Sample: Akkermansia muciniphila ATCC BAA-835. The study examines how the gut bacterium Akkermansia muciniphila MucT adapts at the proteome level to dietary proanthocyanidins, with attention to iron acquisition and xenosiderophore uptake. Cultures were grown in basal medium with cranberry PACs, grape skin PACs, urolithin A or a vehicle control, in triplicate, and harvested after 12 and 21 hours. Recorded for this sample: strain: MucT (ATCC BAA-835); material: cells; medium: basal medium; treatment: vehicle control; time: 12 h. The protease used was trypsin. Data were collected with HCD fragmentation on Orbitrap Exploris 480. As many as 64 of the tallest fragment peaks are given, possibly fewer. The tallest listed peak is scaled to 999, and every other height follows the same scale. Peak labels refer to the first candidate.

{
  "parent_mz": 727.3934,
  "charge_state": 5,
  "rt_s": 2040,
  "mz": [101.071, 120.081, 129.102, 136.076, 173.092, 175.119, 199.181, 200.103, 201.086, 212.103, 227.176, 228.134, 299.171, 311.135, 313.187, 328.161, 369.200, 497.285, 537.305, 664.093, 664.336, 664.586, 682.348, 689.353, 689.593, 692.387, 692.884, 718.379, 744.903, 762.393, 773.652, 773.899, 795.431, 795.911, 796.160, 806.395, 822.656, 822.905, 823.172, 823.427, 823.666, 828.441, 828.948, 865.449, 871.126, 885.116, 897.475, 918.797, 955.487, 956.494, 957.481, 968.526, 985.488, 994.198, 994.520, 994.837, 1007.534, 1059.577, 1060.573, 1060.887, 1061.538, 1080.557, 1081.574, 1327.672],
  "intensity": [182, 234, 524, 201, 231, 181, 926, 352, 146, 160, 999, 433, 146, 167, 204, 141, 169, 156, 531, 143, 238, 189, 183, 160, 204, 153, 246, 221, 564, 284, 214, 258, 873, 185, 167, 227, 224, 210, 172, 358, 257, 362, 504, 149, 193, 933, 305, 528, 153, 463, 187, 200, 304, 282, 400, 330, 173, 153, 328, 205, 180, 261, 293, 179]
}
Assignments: 175.119 (y(1) +R) | 369.200 (y(3) +GH) | 968.526 (y(9)) | 744.903 (y(13)^2+) | 828.948 (y(15)^2+ +PA) | 885.116 (y(24)^3+) | 918.797 (y(25)^3+ +T) | 956.494 (y(26)^3+ +I) | 994.198 (y(27)^3+ +I) | 227.176 (b(2) +LL) | 199.181 (a(2)) | 299.171 (internal-VQA) | 313.187 (internal-AQI) | 328.161 (internal-QAQ) | 101.071 (imm(Q)) | 120.081 (imm(F)) | 136.076 (imm(Y))
Candidate: LLVQAQIITPEMKETSGHPAPFYLASEALKGHR [highly likely]
Mods: none; Molecular formula: C164H262N44O47S; Mass error: +3.3 ppm; Share of listed intensity explained: 36%; Bond coverage: 10 of 32; Protein's organism: Akkermansia muciniphila; Order not shown by the fragments: V3-Q6, P10-H18, P19-A20, P21-L24, A25-K30, G31-H32